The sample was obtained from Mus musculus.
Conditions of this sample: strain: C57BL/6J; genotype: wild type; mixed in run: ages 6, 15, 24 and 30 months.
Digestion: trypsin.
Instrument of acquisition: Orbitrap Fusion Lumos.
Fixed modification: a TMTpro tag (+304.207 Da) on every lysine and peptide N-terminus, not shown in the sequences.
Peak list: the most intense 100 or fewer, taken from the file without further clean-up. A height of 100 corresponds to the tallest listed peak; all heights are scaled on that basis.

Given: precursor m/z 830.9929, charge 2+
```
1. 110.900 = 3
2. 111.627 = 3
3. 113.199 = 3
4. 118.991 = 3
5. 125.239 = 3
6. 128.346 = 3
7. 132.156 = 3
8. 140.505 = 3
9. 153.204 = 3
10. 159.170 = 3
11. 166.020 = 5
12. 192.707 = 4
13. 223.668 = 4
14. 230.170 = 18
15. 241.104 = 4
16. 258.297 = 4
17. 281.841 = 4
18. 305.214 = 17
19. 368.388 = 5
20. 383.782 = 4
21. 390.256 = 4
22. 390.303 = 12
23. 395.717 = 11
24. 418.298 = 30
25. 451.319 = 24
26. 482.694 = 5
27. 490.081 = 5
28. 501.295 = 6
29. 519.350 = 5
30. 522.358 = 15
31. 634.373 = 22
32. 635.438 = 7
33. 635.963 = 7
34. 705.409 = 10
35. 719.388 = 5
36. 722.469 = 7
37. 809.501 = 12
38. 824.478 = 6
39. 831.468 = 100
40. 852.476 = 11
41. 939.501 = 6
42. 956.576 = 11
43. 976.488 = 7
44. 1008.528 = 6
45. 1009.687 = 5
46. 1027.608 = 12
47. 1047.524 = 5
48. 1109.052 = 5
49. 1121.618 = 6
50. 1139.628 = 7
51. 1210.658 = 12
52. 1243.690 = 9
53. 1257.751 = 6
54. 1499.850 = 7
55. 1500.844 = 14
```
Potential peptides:
1. ITDAFSSLAK (near certain, 99%)
Theoretical neutral mass: 1659.9693 Da
Precursor mass error: +1.2 ppm
Share of listed intensity explained: 47%
Bond coverage: 9 of 9
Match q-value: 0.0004
Organism: Mus musculus
Precursor neutral mass: 1659.971 Da
Interpreted peaks: 305.214: whole tag; 390.303: a1+; 418.298: b1+; 451.319: y1+; 519.350: b2+; 522.358: y2+; 634.373: b3+; 635.438: y3+; 705.409: b4+; 722.469: y4+; 809.501: y5+; 824.478: a5+; 852.476: b5+; 939.501: b6+; 956.576: y6+; 1008.528: b7-H2O+; 1027.608: y7+; 1121.618: b8-H2O+; 1139.628: b8+; 1210.658: b9+; 1243.690: y9+